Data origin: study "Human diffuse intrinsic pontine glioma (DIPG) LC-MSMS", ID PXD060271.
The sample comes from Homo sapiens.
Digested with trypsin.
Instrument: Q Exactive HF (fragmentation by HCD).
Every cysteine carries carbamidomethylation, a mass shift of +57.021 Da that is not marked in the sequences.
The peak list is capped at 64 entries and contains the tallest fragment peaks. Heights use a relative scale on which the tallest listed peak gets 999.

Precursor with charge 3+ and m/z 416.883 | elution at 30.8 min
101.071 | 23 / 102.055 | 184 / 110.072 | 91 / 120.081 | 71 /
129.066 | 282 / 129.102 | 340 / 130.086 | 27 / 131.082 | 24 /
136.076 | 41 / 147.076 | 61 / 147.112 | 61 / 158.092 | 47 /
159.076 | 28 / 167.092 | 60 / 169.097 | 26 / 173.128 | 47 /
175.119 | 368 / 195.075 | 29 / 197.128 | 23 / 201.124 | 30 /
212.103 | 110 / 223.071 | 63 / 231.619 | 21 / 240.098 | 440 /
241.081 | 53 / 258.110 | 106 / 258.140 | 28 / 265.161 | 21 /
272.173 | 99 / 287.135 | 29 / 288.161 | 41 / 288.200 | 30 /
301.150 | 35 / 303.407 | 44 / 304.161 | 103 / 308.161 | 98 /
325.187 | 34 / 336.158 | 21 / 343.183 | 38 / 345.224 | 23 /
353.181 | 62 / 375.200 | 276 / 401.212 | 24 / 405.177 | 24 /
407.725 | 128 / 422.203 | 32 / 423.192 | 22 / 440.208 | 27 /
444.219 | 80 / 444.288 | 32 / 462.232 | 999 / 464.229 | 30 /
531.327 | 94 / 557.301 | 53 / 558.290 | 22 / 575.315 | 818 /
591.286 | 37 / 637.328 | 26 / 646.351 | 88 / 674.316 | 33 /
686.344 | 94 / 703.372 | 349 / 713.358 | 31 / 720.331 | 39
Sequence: GRTEFEKEPR
How sure: 0.90
Mods: none
Formula: C53H85N17O18
Theoretical neutral mass: 1247.6258 Da
Cleavages seen: 7 of 9
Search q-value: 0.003
Protein match: Cytoplasmic dynein 2 intermediate chain 1 (DYNC2I1, Q8WVS4)
Residues: 442-451
Organism: Homo sapiens
Order not shown by the fragments: G1-T3
Fragment matches:
102.055 Imm-E
120.081 Imm-F
158.092 b3++
175.119 y1
265.161 y4++
272.173 y2
401.212 y3
444.219 b4
591.286 b5
720.331 b6